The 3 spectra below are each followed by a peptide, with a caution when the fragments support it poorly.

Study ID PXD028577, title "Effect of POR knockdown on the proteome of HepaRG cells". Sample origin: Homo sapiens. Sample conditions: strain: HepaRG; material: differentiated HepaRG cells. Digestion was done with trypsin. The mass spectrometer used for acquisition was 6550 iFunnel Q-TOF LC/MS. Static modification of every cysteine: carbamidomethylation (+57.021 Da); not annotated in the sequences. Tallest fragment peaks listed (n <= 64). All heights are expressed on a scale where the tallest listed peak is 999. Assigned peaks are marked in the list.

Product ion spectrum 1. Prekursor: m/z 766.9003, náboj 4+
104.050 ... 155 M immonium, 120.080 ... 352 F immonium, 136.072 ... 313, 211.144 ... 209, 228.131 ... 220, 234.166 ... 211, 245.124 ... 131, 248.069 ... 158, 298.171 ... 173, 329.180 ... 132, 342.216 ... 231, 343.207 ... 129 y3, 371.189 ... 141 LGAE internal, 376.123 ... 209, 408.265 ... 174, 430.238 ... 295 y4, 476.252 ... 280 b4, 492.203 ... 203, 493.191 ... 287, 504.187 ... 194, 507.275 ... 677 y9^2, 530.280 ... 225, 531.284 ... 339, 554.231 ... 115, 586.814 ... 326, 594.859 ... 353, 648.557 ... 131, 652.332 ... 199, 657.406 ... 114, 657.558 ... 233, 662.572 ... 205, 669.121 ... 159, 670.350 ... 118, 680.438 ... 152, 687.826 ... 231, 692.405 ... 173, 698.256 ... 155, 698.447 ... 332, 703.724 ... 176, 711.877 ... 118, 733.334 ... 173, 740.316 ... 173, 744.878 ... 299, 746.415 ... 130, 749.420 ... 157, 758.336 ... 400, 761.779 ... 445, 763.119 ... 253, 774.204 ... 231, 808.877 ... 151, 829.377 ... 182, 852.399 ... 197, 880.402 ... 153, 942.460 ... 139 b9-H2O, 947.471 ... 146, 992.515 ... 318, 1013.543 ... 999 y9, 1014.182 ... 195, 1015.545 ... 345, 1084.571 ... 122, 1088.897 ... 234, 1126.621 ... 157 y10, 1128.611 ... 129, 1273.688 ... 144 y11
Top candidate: YQALGAELNVLPFCSQFIPMEIISAPR, 60%; alternatively something else, 40%

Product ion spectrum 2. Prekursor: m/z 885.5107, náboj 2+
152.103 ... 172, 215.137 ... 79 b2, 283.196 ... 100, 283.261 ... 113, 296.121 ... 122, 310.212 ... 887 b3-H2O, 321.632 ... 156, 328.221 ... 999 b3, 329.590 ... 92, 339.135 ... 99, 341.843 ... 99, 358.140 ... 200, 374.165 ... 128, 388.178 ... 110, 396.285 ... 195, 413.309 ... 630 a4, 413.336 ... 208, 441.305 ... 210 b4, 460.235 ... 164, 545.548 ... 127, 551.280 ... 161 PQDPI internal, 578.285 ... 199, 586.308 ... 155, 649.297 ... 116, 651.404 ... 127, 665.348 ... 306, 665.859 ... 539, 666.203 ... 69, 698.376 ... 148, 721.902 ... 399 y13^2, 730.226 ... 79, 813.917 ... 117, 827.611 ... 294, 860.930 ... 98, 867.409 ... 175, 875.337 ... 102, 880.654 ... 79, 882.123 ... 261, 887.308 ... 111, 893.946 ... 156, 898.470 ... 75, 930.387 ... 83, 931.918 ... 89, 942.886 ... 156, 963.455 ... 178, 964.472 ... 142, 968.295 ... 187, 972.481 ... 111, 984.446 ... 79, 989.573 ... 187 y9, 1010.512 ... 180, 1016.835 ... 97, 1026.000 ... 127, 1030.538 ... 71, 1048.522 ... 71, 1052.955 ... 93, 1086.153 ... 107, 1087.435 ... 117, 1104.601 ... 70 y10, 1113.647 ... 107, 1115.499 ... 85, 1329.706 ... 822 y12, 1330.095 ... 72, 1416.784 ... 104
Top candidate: LTIIPQDPILFSGSLR, 90%
Modifications: none | Elemental formula: C82H136N20O23 | Calculated mass: 1769.0087 Da

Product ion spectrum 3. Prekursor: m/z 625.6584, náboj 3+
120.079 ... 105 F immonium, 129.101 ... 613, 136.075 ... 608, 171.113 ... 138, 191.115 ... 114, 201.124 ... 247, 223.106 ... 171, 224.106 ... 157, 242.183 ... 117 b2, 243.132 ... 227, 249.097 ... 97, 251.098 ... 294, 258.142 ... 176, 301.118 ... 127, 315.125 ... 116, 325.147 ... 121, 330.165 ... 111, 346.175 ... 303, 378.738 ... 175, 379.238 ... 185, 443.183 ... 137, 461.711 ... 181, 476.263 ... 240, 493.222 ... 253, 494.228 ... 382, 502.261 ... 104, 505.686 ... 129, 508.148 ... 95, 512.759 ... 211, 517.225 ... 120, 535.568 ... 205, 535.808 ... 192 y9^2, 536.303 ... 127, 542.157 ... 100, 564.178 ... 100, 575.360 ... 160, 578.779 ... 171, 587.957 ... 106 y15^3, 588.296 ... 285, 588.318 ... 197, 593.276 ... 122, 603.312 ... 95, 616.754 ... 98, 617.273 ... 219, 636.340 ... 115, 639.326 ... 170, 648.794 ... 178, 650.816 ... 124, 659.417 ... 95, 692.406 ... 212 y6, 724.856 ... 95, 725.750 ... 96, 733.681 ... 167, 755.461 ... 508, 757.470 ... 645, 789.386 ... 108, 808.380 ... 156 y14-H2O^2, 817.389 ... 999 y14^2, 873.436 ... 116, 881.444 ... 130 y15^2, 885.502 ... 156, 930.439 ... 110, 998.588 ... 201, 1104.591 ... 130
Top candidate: LKGEMMDLQHGSLFLR, 90%
Modifications: none | Elemental formula: C82H135N23O23S2 | Calculated mass: 1873.9543 Da